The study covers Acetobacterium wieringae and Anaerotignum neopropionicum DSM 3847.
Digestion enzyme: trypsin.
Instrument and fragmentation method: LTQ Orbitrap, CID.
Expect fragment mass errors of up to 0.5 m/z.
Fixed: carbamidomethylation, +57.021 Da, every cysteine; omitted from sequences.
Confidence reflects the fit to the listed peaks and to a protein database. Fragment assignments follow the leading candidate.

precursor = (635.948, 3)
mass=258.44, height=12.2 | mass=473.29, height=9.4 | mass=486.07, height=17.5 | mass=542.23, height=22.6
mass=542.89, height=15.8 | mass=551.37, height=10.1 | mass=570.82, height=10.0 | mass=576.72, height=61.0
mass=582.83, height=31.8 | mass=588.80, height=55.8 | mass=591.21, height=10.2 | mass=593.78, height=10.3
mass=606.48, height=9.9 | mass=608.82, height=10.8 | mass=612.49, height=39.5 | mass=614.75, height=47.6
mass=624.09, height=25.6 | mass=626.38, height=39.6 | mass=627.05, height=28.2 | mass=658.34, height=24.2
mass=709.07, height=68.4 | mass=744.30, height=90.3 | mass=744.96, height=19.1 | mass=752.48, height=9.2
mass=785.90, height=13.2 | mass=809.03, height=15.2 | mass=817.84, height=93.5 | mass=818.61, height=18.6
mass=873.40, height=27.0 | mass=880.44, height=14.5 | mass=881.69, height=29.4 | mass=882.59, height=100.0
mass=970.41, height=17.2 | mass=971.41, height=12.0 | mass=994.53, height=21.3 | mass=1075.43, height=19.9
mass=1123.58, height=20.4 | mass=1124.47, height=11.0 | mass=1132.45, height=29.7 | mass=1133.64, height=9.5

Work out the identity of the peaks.
593.78  y10^2
709.07  y12^2 +TE
744.30  y13^2 +A
817.84  y14^2 +M[+15.9949]
882.59  y15^2 +E
588.80  y15^3
612.49  y16^3 +A
591.21  b6
880.44  b16^2
809.03  y14-18^2
873.40  y15-18^2
658.34  y11^2 or b12-18^2

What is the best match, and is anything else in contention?
AAEM[+15.9949]ATEQLEENAAHM[+15.9949]K
Chance of being right: 99%

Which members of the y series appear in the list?
y10, y12, y13, y14, y15 and y16.

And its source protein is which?
Cysteine desulfurase IscS (iscS_2, A0A1F2PHD2, Acetobacterium wieringae), residues 249 to 265.

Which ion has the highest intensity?
The m/z 882.59 peak is y15^2, meaning the last 15 residues (EMATEQLEENAAHMK), charge 2+.

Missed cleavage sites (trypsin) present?
Zero.